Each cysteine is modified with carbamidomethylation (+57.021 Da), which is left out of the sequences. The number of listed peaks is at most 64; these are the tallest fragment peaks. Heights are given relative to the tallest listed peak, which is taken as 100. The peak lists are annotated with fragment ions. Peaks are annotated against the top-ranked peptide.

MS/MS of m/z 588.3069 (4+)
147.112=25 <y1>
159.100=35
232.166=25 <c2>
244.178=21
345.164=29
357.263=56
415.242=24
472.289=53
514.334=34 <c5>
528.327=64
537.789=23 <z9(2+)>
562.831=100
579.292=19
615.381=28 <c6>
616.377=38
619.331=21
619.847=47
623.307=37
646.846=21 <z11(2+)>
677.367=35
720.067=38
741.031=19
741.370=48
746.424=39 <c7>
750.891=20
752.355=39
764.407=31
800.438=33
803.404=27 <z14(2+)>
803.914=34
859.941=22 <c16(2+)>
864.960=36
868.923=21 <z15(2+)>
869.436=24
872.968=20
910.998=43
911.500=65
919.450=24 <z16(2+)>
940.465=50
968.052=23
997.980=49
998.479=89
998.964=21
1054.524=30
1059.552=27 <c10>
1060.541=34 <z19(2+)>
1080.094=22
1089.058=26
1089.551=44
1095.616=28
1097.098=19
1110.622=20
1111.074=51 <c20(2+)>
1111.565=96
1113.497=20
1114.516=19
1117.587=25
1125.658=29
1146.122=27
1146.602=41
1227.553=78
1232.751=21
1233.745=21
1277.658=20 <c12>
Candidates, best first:
- TLKPGTMSPEAFLQEAQVM(ox)KK [90%]
Precursor error: -3.7 ppm | Intensity explained: 19% | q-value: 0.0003 | Observed mass: 2349.198 Da | Residues whose order the peaks leave open: T1-L2, K3-G5, S8-E10, A11-F12, L13-A16, Q17-K20

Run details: In terms of species, the sample is from Mus musculus. Sample conditions: run type: fraction series; strain: C57BL/6; material: hippocampus; extract: synaptosome fraction; treatment: DSSO cross-linking; fraction: SCX fraction 17. For digestion, trypsin was used. The fragmentation method was ETD, and the measurements were made on LTQ Orbitrap Elite.